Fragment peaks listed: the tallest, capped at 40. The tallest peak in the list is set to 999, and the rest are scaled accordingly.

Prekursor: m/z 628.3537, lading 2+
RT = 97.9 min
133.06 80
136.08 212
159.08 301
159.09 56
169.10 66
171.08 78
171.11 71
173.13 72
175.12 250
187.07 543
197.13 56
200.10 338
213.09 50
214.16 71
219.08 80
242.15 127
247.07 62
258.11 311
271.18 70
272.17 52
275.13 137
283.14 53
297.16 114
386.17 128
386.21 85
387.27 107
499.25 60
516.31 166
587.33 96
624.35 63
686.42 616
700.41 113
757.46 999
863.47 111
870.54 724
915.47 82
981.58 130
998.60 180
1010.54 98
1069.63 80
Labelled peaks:
mz,ion
159.08,a2
171.11,internal-GL
175.12,y1
187.07,b2
200.10,internal-AQ
214.16,internal-QL-28
242.15,internal-QL
258.11,b3
271.18,y2-17
386.17,b4
387.27,y3
499.25,b5
516.31,y4
686.42,y6
757.46,y7
870.54,y8
998.60,y9
1069.63,y10
Matches: {"DAAQLAGLEVLR": "very high"}
Molecular formula: C54H94N16O18
Calculated monoisotopic mass: 1254.6932 Da
From protein: Chaperone protein HscA homolog (hscA, Q1LPL1)
Species: Cupriavidus metallidurans
Precursor neutral mass: 1254.693 Da

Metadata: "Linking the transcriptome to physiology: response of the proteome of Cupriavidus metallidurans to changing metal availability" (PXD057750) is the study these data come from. The sample analysed here came from Cupriavidus metallidurans CH34. Recorded for this sample: medium: Tris-buffered mineral salt medium with sodium gluconate. Protease for the digest: trypsin. Fragmentation was carried out by HCD, with Orbitrap Exploris 480 as the instrument.